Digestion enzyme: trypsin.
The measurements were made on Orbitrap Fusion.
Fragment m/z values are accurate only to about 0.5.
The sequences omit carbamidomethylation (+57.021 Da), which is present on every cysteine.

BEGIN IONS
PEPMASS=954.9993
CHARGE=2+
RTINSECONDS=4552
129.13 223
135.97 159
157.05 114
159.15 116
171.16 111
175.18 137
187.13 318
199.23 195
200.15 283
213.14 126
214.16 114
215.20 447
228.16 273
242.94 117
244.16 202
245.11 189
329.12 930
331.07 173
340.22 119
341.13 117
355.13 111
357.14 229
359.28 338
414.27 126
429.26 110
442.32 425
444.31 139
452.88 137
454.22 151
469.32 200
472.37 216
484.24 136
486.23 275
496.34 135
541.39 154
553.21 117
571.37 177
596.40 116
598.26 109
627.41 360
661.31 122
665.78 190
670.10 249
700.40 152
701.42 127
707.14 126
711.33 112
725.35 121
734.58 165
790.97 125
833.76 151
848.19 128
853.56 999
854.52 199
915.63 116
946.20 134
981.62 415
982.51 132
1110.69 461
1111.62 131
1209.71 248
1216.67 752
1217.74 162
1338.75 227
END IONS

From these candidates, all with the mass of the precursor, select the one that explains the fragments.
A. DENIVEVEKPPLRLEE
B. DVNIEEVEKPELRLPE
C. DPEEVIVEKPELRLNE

Which one? B, DVNIEEVEKPELRLPE.

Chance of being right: 99%
Assigned peaks:
  853.56 y7
  329.12 b3
  1110.69 y9
  215.20 b2
  442.32 b4
  981.62 y8
  627.41 y5
  187.13 a2
  228.16 y2-17
  670.10 y11^2
  1209.71 y10
  1338.75 y11
  854.52 y7 isotope
  245.11 y2
  571.37 b5
  734.58 y12^2
  700.40 b6
  496.34 y4-18
  946.20 p-18^2
  982.51 y8 isotope
  1111.62 y9 isotope
  848.19 y14^2
  414.27 a4
  790.97 y13^2
  340.22 y3-18
  553.21 b5-18